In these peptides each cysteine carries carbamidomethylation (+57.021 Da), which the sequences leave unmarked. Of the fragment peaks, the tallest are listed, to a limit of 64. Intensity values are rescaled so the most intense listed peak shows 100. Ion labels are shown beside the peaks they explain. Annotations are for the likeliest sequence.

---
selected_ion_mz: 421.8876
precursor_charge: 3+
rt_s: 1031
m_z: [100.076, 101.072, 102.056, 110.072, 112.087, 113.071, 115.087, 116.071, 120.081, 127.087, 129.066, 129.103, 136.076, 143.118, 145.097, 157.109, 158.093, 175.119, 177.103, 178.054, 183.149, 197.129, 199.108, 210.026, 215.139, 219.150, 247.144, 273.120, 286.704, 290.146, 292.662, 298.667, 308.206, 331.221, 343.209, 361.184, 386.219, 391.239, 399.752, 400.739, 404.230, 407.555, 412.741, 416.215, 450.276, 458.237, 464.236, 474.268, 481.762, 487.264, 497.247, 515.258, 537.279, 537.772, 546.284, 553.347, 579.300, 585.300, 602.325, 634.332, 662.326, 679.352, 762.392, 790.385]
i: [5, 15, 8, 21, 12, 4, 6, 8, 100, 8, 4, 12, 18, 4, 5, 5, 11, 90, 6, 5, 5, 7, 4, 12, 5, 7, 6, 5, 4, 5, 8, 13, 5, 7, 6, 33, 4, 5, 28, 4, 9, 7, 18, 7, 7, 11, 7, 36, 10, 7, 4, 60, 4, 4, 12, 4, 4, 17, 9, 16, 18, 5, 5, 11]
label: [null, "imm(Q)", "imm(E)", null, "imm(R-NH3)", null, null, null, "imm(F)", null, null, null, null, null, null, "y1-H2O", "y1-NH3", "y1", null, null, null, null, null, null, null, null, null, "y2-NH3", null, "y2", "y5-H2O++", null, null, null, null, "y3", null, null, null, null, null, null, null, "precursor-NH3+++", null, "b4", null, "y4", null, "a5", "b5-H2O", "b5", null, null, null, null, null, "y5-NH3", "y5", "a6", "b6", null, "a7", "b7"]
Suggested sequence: RATEGFQIADR, probability 0.99
Modified residues: none
Monoisotopic mass: 1262.6367 Da
Precursor mass error: +3.3 ppm
Share of listed intensity explained: 61%
Bonds covered: 7 of 10
Protein: Proteasome subunit beta (prcB, A0A0S4KUX8)
Organism: Candidatus Nitrospira
Observed mass: 1262.641 Da

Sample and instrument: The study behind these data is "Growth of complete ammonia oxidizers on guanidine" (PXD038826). Sample organism: Candidatus Nitrospira inopinata. The peptides result from digestion with trypsin. The instrument in this experiment was Q Exactive HF; ions were fragmented by HCD.